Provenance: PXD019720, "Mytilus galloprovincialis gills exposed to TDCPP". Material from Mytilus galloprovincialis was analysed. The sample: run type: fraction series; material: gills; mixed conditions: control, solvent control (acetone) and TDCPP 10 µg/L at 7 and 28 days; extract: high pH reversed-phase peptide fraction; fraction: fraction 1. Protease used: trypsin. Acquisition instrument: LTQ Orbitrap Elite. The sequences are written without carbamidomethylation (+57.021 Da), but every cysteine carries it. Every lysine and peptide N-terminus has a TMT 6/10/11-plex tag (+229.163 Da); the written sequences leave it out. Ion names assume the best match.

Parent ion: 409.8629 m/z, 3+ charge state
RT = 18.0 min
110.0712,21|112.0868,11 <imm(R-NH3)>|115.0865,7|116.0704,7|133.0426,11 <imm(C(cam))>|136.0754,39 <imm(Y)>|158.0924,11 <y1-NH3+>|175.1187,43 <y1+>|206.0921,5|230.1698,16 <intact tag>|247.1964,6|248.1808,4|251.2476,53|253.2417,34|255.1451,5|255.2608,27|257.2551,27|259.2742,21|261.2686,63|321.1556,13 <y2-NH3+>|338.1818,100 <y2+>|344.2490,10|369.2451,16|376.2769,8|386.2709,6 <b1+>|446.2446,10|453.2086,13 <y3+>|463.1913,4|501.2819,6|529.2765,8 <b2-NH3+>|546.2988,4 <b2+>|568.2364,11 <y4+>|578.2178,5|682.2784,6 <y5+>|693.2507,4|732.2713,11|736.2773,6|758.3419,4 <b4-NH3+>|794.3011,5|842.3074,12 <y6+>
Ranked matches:
  RCNDDYR | almost certain, 99%
Modifications: only the fixed ones | Molecular formula: C46[13C]4H79N16[15N]O17S | Backbone bonds with an ion: 6 of 6 | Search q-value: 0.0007 | Taxon: Mytilus galloprovincialis | Precursor neutral mass: 1226.567 Da | Order taken from the database: none